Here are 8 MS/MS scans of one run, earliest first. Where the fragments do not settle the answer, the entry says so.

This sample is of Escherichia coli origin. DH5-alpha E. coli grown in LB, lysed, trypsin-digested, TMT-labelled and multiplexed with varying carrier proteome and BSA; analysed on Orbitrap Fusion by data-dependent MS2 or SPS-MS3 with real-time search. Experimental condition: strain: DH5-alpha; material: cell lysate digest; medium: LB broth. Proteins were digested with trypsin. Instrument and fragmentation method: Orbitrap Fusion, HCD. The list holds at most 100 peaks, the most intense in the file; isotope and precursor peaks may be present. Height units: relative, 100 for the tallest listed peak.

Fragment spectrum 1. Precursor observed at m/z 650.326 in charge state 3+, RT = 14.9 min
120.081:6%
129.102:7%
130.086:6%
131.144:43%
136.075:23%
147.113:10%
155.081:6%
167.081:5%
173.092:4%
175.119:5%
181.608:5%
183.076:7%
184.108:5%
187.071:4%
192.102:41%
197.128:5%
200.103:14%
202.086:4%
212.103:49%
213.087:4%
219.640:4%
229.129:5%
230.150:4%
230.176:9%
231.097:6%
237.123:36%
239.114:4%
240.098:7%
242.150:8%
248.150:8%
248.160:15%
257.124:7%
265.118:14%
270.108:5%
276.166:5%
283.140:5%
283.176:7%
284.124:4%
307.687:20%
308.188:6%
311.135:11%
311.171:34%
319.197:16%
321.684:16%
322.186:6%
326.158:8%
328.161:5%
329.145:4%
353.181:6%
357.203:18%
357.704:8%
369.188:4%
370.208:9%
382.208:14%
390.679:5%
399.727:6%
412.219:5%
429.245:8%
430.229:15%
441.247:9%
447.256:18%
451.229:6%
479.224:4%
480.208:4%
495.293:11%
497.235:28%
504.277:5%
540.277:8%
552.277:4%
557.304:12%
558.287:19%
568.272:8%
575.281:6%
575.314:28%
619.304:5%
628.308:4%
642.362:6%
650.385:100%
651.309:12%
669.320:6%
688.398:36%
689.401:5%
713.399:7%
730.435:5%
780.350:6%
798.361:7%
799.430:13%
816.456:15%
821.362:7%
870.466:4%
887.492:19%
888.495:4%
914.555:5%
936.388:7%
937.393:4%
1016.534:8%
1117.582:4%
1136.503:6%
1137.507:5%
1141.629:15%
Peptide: (tmt)-AHGFAVSLDSDDVETR isolated at M+1 (80%); or another sequence or form (20%)
Fragment ions:
120.08,imm. F
131.14,reporter
175.12,y1+
219.64,b2++
248.15,b3++
276.17,y2+
321.68,b4++
322.19,b4++ isotope
357.20,b5++
357.70,b5++ isotope
441.25,b7-H2O++
495.29,b3+
504.28,y4+
619.30,y5+
642.36,b4+
713.40,b5+
821.36,y7+
936.39,y8+
937.39,y8+ isotope
1136.50,y10+
1137.51,y10+ isotope

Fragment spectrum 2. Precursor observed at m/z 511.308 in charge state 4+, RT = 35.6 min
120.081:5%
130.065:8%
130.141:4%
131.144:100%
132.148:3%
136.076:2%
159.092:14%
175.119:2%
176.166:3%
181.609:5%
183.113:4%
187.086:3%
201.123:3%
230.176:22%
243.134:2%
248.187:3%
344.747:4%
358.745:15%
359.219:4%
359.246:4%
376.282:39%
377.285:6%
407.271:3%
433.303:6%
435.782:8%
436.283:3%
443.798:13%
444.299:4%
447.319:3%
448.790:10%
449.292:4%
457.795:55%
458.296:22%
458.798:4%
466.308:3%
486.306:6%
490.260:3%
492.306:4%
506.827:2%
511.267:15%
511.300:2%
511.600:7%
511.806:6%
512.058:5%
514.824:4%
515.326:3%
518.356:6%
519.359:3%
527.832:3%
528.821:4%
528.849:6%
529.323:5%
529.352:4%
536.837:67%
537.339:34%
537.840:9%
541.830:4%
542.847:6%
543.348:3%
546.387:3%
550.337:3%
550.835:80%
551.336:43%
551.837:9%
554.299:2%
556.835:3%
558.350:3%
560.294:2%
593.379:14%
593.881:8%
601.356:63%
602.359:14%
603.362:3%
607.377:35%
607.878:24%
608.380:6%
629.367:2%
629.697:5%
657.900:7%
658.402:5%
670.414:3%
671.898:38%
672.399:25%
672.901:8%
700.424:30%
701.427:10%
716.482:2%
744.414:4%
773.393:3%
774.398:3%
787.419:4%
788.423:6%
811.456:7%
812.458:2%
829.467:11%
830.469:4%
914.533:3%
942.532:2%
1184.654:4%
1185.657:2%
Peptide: (tmt)-EK(tmt)PTWLEVD(-h2o)AGK(tmt) (90%)
Explained intensity: 64%
Species: Escherichia coli
Residues the ladder does not order: D9-A10
Fragment ions:
130.14,reporter
131.14,reporter
132.15,reporter isotope
159.09,imm. W
358.75,b2++
359.22,b1+
359.25,b2++ isotope
376.28,y1+
377.29,y1+ isotope
407.27,b3++
433.30,y2+
448.79,b4-H2O++
449.29,b4-H2O++ isotope
457.80,b4++
458.30,b4++ isotope
458.80,b4++ 2nd isotope
541.83,b5-H2O++
550.84,b5++
551.34,b5++ isotope
551.84,b5++ 2nd isotope
601.36,y4+
602.36,y4+ isotope
603.36,y4+ 2nd isotope
607.38,b6++
607.88,b6++ isotope
608.38,b6++ 2nd isotope
671.90,b7++
672.40,b7++ isotope
672.90,b7++ 2nd isotope
700.42,y5+
701.43,y5+ isotope
716.48,b2+
811.46,y6-H2O+
812.46,y6-H2O+ isotope
829.47,y6+
830.47,y6+ isotope

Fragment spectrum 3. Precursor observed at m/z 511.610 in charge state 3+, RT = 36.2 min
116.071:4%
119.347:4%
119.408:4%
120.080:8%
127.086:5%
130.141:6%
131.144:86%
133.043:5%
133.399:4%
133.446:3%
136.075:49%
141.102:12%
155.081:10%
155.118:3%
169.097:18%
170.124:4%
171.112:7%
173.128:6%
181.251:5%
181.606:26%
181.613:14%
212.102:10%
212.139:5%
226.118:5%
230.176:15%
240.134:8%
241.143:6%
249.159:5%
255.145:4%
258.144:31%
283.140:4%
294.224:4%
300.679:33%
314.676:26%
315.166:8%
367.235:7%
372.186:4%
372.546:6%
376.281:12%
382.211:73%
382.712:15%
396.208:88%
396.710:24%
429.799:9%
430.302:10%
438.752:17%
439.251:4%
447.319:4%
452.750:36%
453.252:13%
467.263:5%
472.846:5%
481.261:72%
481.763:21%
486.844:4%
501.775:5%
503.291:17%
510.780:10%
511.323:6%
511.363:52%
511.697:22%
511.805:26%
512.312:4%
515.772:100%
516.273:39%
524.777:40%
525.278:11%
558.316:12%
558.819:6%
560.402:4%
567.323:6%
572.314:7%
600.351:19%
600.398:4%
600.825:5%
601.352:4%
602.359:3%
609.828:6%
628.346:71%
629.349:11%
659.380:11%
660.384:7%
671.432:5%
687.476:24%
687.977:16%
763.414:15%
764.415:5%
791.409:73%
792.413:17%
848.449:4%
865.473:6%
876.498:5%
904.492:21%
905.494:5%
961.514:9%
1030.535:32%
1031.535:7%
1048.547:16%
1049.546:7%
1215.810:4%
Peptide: (tmt)-HGGFYLGSIGGPAA (99%)
Explained intensity: 66%
Residues the ladder does not order: P12-A14
Fragment ions:
120.08,imm. F
127.09,internal GP-CO
130.14,reporter
131.14,reporter
136.08,imm. Y
141.10,internal PA-CO
155.08,internal GP
169.10,internal PA
171.11,internal LG
212.10,internal GGP
226.12,internal GPA
240.13,y3-H2O+
241.14,b3++
258.14,y3+
283.14,internal GGPA
314.68,b4++
315.17,y4+
367.24,b1+
372.19,y5+
396.21,b5++
396.71,b5++ isotope
452.75,b6++
453.25,b6++ isotope
481.26,b7++
481.76,b7++ isotope
515.77,b8-H2O++
516.27,b8-H2O++ isotope
524.78,b8++
525.28,b8++ isotope
572.31,y7+
600.35,a4+
600.83,b10-H2O++
601.35,a4+ isotope
609.83,b10++
628.35,b4+
629.35,b4+ isotope
763.41,a5+
764.42,a5+ isotope
791.41,b5+
792.41,b5+ isotope
876.50,a6+
904.49,b6+
905.49,b6+ isotope
961.51,b7+
1030.54,b8-H2O+
1031.54,b8-H2O+ isotope
1048.55,b8+
1049.55,b8+ isotope

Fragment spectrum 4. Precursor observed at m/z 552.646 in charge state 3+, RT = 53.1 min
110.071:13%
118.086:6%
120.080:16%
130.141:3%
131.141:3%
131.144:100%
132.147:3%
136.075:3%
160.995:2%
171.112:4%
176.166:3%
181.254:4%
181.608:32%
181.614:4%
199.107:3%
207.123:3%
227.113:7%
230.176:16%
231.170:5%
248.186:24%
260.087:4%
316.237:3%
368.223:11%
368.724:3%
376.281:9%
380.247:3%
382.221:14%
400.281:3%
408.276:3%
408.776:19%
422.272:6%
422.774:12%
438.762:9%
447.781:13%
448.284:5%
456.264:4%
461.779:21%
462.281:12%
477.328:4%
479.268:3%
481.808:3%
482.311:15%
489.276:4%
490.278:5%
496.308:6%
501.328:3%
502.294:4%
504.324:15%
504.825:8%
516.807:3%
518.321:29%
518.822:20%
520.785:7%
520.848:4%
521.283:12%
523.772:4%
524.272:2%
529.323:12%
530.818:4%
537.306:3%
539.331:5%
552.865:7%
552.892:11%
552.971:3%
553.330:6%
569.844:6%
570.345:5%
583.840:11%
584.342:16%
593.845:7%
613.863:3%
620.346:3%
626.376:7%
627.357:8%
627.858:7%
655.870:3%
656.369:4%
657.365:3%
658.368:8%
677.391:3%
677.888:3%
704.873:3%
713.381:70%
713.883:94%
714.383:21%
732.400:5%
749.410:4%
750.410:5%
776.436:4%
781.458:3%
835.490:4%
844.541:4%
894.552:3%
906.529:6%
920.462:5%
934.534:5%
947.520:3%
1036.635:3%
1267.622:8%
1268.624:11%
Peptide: (tmt)-DK(tmt)GYLMSGDLV (99%)
Explained intensity: 45%
Species: Escherichia coli
Residues the ladder does not order: K2-G3
Fragment ions:
118.09,y1+
130.14,reporter
131.14,reporter
131.14,reporter
132.15,reporter isotope
136.08,imm. Y
231.17,y2+
380.25,b3++
461.78,b4++
462.28,b4++ isotope
518.32,b5++
518.82,b5++ isotope
583.84,b6++
627.36,b7++
627.86,b7++ isotope
655.87,b8++
656.37,y10++
704.87,b9-NH3++
713.38,b9++
713.88,b9++ isotope
714.38,b9++ 2nd isotope

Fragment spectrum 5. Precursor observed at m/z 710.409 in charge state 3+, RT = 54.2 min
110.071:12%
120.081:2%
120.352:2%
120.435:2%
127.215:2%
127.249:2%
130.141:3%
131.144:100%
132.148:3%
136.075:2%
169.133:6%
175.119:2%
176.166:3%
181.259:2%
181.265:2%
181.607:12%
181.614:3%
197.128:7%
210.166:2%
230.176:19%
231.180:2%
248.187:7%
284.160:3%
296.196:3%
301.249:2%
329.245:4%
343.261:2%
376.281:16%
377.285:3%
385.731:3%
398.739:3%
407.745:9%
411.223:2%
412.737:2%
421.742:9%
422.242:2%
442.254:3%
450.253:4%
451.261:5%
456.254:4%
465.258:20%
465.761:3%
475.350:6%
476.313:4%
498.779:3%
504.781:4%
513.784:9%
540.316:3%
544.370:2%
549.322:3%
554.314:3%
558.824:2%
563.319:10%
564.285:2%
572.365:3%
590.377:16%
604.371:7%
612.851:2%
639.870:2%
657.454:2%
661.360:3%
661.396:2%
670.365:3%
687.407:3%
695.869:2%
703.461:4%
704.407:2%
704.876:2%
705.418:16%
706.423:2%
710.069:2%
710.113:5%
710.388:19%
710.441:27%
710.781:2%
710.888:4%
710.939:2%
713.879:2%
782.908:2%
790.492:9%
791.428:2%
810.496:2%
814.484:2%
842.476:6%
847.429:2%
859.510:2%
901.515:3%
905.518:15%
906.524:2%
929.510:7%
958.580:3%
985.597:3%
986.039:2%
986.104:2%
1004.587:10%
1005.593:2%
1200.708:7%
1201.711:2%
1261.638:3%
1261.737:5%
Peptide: (tmt)-VFQTHSPVVDSIS(fo)VK(tmt) (90%)
Explained intensity: 64%
Species: Escherichia coli
Residues the ladder does not order: none
Fragment ions:
110.07,imm. H
120.08,imm. F
130.14,reporter
131.14,reporter
132.15,reporter isotope
169.13,internal PV-CO
197.13,internal PV
284.16,internal SPV
296.20,internal PVV
301.25,a1+
329.25,b1+
376.28,y1+
377.29,y1+ isotope
412.74,b5-H2O++
421.74,b5++
422.24,b5++ isotope
456.25,b6-H2O++
465.26,b6++
465.76,b6++ isotope
475.35,y2+
476.31,b2+
504.78,b7-H2O++
513.78,b7++
554.31,b8-H2O++
563.32,b8++
572.37,y3-H2O+
590.38,y3+
604.37,b3+
612.85,b9++
661.36,b10-H2O++
670.37,b10++
687.41,b4-H2O+
703.46,y4+
704.41,parent-H2O+++
704.88,b11-H2O++
705.42,b4+
706.42,b4+ isotope
713.88,b11++
790.49,y5+
814.48,a5+
842.48,b5+
901.52,a6+
905.52,y6+
906.52,y6+ isotope
929.51,b6+
1004.59,y7+
1005.59,y7+ isotope
1200.71,y9+
1201.71,y9+ isotope

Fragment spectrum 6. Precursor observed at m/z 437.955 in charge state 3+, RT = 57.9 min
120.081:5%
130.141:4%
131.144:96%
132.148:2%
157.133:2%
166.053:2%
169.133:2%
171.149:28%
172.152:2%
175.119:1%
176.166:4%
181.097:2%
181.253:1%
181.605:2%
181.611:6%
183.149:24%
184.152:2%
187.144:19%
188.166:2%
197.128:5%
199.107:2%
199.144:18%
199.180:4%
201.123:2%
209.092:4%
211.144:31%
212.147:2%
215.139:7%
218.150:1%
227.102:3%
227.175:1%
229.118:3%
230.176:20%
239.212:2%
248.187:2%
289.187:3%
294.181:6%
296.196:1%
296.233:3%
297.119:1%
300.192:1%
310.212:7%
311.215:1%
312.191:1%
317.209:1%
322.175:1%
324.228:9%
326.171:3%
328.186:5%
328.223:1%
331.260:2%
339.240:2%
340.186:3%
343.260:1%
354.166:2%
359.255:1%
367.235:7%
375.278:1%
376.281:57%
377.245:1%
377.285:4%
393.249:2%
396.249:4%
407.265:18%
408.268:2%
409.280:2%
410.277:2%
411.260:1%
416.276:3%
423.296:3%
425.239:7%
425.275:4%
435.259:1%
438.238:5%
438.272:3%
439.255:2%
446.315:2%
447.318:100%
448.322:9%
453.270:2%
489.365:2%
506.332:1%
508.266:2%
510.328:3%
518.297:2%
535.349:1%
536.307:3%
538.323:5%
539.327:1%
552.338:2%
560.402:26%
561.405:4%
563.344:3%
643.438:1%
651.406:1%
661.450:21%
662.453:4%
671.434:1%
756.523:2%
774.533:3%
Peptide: VVEPLITLAK(tmt) (99%)
Explained intensity: 78%
Species: Escherichia coli
Residues the ladder does not order: none
Fragment ions:
130.14,reporter
131.14,reporter
132.15,reporter isotope
171.15,a2+
172.15,a2+ isotope
183.15,internal PL-CO
184.15,internal PL-CO isotope
187.14,internal IT-CO
197.13,internal IT-H2O
199.11,internal EP-CO
199.14,b2+
199.18,internal LI-CO
201.12,internal VE-CO
209.09,internal EP-H2O
211.14,internal PL
212.15,internal PL isotope
215.14,internal IT
227.10,internal EP
227.18,internal LI
229.12,internal VE
300.19,a3+
310.21,internal LIT-H2O
311.22,internal LIT-H2O isotope
322.18,internal EPL-H2O
324.23,internal PLI
326.17,internal VEP
328.19,b3+
328.22,internal LIT
340.19,internal EPL
359.26,y1-NH3+
376.28,y1+
377.29,y1+ isotope
425.24,b4+
425.28,internal PLIT
439.26,internal VEPL
447.32,y2+
448.32,y2+ isotope
453.27,internal EPLI
510.33,a5+
538.32,b5+
539.33,b5+ isotope
560.40,y3+
561.41,y3+ isotope
643.44,y4-H2O+
651.41,b6+
661.45,y4+
662.45,y4+ isotope
756.52,y5-H2O+
774.53,y5+

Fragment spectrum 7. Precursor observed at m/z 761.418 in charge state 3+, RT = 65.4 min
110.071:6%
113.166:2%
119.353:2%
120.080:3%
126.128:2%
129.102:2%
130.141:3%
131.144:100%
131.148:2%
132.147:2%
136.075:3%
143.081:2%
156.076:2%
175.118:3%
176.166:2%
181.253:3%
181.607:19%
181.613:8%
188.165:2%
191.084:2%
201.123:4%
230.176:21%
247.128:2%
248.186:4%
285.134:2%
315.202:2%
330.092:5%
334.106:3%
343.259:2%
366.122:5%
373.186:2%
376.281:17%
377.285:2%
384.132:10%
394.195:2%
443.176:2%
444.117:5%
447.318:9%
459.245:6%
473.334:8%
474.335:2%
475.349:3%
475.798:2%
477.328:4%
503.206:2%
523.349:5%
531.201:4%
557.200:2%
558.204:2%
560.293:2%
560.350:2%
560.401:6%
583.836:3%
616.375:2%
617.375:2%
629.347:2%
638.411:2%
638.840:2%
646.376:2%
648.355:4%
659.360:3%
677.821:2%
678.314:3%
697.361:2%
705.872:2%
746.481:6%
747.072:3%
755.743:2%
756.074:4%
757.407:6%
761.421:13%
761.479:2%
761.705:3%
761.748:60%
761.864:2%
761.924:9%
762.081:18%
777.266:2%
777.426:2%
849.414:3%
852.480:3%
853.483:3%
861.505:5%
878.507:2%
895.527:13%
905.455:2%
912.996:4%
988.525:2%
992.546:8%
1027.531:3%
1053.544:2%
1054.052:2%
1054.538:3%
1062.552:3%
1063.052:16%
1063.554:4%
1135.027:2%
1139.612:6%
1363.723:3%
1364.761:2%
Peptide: (tmt)-GGDTVTLNETDLTQIPK(tmt) plus a sodium ion in place of a proton (+21.982 Da), site not determined (40%); or another sequence or form (60%)
Fragment ions:
126.13,reporter
130.14,reporter
131.14,reporter
131.15,reporter
132.15,reporter isotope
376.28,y1+
377.29,y1+ isotope
459.25,b3+
473.33,y2+
474.34,y2+ isotope
560.29,b4+
583.84,y8++
648.36,y9++
659.36,b5+
755.74,parent-NH3+++
756.07,parent-NH3+++ isotope
761.42,parent+++

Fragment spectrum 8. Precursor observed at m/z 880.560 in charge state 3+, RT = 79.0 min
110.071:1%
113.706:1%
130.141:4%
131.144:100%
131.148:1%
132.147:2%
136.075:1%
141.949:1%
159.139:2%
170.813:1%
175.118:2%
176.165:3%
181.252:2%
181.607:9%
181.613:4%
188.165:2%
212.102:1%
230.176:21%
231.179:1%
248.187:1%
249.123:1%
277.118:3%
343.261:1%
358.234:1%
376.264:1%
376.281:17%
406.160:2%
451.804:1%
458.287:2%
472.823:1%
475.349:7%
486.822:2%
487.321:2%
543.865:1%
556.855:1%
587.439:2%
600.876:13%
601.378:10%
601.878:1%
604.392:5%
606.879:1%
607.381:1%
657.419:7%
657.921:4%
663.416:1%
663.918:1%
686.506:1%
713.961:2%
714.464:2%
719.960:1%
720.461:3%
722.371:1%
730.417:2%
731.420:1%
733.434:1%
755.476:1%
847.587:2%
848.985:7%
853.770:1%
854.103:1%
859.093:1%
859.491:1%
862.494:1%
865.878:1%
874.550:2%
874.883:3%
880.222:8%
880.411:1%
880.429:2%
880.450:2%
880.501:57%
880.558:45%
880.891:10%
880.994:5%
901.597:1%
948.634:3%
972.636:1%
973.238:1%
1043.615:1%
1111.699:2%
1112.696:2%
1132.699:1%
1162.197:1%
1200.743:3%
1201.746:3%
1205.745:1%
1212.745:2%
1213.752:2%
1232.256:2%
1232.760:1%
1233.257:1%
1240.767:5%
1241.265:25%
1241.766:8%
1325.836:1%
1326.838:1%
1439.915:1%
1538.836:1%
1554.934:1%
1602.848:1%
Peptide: (tmt)-K(tmt)VSQALDILTYTNK(tmt)K(tmt) isolated at M+1 (99%)
Explained intensity: 44%
Species: Escherichia coli
Residues the ladder does not order: S3-Q4, L6-D7, N13-K14
Fragment ions:
130.14,reporter
131.14,reporter
131.15,reporter
132.15,reporter isotope
136.08,imm. Y
376.28,y1+
486.82,b5++
487.32,b5++ isotope
587.44,b1+
600.88,b7++
601.38,b7++ isotope
601.88,b7++ 2nd isotope
606.88,y6++
607.38,y6++ isotope
657.42,b8++
657.92,b8++ isotope
663.42,y7++
663.92,y7++ isotope
686.51,b2+
713.96,b9++
714.46,b9++ isotope
719.96,y8++
720.46,y8++ isotope
755.48,b10-H2O++
847.59,y3+
874.55,parent-NH3+++
874.88,parent-NH3+++ isotope
880.22,parent+++
901.60,b4+
948.63,y4+
972.64,b5+
1111.70,y5+
1112.70,y5+ isotope
1200.74,b7+
1201.75,b7+ isotope
1212.75,y6+
1213.75,y6+ isotope
1325.84,y7+
1326.84,y7+ isotope